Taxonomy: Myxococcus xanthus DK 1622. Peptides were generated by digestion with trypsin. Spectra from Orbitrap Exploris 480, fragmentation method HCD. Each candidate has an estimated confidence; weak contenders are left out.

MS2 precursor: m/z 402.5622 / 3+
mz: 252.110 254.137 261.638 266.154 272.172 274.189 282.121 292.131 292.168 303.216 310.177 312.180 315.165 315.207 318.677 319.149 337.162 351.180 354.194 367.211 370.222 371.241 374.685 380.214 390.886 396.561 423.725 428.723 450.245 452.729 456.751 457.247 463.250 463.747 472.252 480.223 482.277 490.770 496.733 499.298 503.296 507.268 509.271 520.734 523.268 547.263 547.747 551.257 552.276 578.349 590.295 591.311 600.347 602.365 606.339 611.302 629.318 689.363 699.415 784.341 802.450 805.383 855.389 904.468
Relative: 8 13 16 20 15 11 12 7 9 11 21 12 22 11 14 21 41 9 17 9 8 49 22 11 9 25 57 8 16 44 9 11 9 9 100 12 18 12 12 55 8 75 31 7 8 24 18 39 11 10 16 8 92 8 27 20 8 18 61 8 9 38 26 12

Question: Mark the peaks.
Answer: 272.17 y2, 371.24 y3, 499.30 y4, 600.35 y5, 699.42 y6, 337.16 b3, 450.25 b4, 507.27 b5, 254.14 b5²⁺, 606.34 b6, 354.19 b7²⁺, 482.28 y4-NH3, 292.17 y5-NH3²⁺, 319.15 b3-H2O, 396.56 precursor-H2O³⁺

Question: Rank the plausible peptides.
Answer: HAQLGVTQVRP
Confidence: 99%

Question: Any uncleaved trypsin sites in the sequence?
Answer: Missed cleavages: none.

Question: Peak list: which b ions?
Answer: b3, b4, b5, b6 and b7.

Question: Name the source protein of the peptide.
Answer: DNA polymerase I (polA, Q1D7R1), residues 369 to 379.

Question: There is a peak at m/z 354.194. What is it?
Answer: The identity of the m/z 354.194 peak is b7²⁺: the first 7 residues (HAQLGVT), charge 2+.